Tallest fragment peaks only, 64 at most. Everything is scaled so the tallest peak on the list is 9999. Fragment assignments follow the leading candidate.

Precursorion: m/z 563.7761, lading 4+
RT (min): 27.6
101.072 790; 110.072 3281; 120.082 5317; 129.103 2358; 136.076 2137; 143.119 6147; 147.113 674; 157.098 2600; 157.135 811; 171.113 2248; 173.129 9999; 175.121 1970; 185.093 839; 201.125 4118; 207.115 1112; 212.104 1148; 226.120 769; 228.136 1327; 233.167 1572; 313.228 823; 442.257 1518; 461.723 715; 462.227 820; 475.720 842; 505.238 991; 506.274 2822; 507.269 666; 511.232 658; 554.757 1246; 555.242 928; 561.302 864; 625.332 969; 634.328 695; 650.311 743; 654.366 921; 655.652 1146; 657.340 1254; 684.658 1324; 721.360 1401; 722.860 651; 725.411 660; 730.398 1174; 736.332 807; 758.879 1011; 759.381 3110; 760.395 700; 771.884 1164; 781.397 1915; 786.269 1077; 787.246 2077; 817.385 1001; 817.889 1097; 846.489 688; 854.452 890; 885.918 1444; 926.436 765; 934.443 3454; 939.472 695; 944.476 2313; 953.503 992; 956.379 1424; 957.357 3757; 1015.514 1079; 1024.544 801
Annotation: y1 = 175.121, y4 = 506.274, y5 = 634.328, y6 = 781.397, y7 = 944.476, y8 = 1015.514, y13²⁺ = 817.385, y14²⁺ = 885.918, y15²⁺ = 934.443, y16³⁺ = 655.652, y17³⁺ = 684.658, b2 = 201.125, a2 = 173.129, internal SP-CO = 157.098, internal SP = 185.093, internal QP = 226.120, immonium Q = 101.072, immonium H = 110.072, immonium F = 120.082, immonium Y = 136.076, y13²⁺ isotope = 817.889
Ranking:
  SLSPPHFGYNHAYFQPAYR (99%)
Mods: none
Chemical formula: C107H142N28O27
Calculated mass: 2251.0599 Da
Matched intensity: 48%
Backbone bonds with an ion: 11 of 18
From protein: Glycosyltransferase (C3Y92_19955, A0A4P6HTP5)
Residues: 176-194
Neutral mass: 2251.075 Da

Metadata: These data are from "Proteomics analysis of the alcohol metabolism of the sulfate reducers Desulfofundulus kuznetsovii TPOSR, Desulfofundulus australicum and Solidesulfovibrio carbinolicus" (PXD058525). The sample: material: cells; genotype: wild type; treatment: electron donor: methanol; dose: 20 mM; medium: sulfate basal medium with cobalt and vitamin B12; time: mid-exponential phase. Cleaved with trypsin. MS/MS on Orbitrap Exploris 480, fragmentation by HCD.